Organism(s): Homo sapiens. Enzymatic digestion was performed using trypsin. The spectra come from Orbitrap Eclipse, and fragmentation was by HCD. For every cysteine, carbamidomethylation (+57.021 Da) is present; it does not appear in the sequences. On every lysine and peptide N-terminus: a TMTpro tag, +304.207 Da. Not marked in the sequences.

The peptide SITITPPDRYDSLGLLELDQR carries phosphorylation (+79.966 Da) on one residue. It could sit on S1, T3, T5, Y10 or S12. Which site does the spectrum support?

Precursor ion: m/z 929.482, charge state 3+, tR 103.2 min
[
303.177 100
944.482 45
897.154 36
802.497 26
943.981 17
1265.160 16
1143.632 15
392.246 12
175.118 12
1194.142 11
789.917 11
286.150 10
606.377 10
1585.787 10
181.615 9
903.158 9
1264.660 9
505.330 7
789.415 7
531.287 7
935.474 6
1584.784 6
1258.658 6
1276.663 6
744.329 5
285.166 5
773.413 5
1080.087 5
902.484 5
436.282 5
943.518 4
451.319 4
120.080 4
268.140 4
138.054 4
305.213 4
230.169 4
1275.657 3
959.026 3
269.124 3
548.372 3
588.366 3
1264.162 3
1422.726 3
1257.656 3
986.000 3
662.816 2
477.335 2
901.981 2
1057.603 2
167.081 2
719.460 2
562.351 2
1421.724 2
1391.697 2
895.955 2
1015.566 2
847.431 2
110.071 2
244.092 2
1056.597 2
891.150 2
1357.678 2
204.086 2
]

Assigned site T5: SITIT(+79.97)PPDRYDSLGLLELDQR. b(3) at 606.377 and b(4) at 719.460 will fit T5 but will not fit T3. On the basis of b(1) at 392.246, b(2) at 505.330 and b(3) at 606.377, the site that fits is T5, not S1. The signal assigned to y(13)++ at 789.415, y(16)++ at 943.981 and y(12) at 1421.724 is compatible with T5 and not with Y10.

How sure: confident
Fragment annotation:
y(1)	175.118
y(2)	303.177
y(4)	531.287
y(6)	773.413
y(8)	943.518
y(9)	1056.597
y(10)	1143.632
y(11)	1258.658
y(12)	1421.724
y(13)++	789.415
y(16)++	943.981
b(1)	392.246
b(2)	505.330
b(3)	606.377
b(4)	719.460
y(2)-H2O	285.166
y(2)-NH3	286.150
y(16)-NH3++	935.474
b(3)-H2O	588.366
b(5)-H3PO4	802.497
b(14)-H3PO4++	901.981
a(2)	477.335
internal DQ	244.092
internal PPDRYD	744.329
cleaved tag	305.213
y(13)++ 13C	789.917
b(14)-H3PO4++ 13C	902.484
y(9) 13C	1057.603
y(12) 13C	1422.726